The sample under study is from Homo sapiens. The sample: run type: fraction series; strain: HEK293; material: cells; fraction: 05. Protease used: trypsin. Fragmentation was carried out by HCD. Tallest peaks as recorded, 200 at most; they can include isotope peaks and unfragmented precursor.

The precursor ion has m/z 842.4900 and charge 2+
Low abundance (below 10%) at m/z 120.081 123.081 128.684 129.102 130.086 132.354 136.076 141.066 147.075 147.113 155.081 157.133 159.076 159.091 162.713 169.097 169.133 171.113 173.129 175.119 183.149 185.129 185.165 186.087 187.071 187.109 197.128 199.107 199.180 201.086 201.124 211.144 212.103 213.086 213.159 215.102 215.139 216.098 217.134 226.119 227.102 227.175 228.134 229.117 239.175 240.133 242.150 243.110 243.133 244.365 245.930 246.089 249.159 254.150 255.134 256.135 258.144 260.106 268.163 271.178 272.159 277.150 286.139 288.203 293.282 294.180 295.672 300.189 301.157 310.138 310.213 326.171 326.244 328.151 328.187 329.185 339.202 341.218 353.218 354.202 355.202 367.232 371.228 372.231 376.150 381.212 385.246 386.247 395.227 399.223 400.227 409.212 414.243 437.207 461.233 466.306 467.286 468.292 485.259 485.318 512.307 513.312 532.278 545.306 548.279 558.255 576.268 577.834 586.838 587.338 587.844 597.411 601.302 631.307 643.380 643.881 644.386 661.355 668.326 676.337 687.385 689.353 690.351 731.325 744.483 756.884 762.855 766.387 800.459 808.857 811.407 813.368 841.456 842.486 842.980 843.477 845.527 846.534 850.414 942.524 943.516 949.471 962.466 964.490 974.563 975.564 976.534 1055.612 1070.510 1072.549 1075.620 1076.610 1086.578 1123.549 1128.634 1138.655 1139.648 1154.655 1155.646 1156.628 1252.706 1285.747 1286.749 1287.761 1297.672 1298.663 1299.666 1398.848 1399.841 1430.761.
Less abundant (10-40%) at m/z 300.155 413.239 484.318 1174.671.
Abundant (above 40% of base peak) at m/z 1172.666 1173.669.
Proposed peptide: VN[Deamidated]ALLPTETFIPVIR
Est. probability: 99%
Mods: deamidation on N2
Calculated mass: 1682.9607 Da
Precursor mass error: +2.8 ppm
Backbone bonds with an ion: 12 of 14
Protein: HEAT repeat-containing protein 1 (HEATR1, Q9H583)
Organism: Homo sapiens
Neutral mass: 1682.965 Da
Stretches of unproven order: V1-N2, P12-V13
Explained peaks: imm(F) = 120.08; AL-28 internal = 157.13; N[Deamidated]A-28 internal = 159.08; PV-28 internal = 169.13; PT-28 internal = 171.11; y1 = 175.12; LP-28 internal = 183.15; AL internal = 185.13; VI-28 internal = 185.17; N[Deamidated]A internal = 187.07; a2 = 187.11; PV internal = 197.13; PT internal = 199.11; LL-28 internal = 199.18; LP internal = 211.14; VI internal = 213.16; b2 = 215.10; LL internal = 227.18; a3 = 258.14; y2-17 = 271.18; b3 = 286.14; y2 = 288.20; N[Deamidated]AL internal = 300.16; N[Deamidated]AL internal 13C = 301.16; PTE-18 internal = 310.14; IPV internal = 310.21; PTE internal = 328.15; a4 = 371.23; a4 13C = 372.23; b4-18 = 381.21; b4 = 399.22; b4 13C = 400.23; N[Deamidated]ALL internal = 413.24; N[Deamidated]ALL internal 13C = 414.24; y4 = 484.32; y4 13C = 485.32; b5 = 512.31; b5 13C = 513.31; PTETF internal = 576.27; y10-18^2 = 577.83; y10^2 = 586.84; y10^2 13C = 587.34; y10^2 13C2 = 587.84; y5 = 597.41; y11^2 = 643.38; y11^2 13C = 643.88; y11^2 13C2 = 644.39; PTETFI internal = 689.35; PTETFI internal 13C = 690.35; y6 = 744.48; prec^2 = 842.49; y7 = 845.53; y7 13C = 846.53; y8 = 974.56; y8 13C = 975.56; y9 = 1075.62; y10-18 = 1154.66; y10 = 1172.67; y10 13C = 1173.67; y10 13C2 = 1174.67; y11 = 1285.75; y11 13C = 1286.75; y11 13C2 = 1287.76; y12 = 1398.85; y12 13C = 1399.84